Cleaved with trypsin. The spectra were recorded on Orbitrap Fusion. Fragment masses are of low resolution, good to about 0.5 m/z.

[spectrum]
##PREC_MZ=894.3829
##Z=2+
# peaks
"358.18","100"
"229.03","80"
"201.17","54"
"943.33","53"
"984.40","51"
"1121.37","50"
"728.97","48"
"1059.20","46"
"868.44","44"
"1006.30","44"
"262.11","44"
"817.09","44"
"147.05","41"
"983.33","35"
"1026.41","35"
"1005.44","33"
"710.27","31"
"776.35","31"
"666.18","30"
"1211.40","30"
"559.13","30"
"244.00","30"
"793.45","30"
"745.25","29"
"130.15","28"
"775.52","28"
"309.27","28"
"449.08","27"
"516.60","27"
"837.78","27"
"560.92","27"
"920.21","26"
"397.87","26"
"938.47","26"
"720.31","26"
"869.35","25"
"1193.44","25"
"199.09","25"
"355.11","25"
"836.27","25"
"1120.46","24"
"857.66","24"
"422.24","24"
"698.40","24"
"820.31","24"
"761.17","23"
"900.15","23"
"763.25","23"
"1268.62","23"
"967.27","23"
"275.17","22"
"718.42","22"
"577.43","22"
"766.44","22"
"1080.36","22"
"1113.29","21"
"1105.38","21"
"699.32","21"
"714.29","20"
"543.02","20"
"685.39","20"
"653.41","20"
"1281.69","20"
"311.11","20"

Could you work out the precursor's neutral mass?
Neutral mass: 1786.751 Da; formula: (m/z − 1.00728) × 2.

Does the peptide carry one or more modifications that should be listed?
None to report.

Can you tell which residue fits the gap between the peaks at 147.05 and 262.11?
For a gap of 115.06, the match is aspartate (D), with residue mass 115.03.

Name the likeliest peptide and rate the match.
VEEYFDHYQEWDK
Reliability: near certain

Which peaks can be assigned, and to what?
130.15 (y1-NH3); 147.05 (y1); 201.17 (a2); 229.03 (b2); 262.11 (y2); 358.18 (b3); 560.92 (y8 2+); 868.44 (y6); 869.35 (y6 iso1); 920.21 (b7); 1005.44 (y7); 1120.46 (y8); 1193.44 (b9-H2O); 1211.40 (b9)

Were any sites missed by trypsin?
None.

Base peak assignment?
The peak at m/z 358.18 is b3: the first 3 residues (VEE), charge 1+.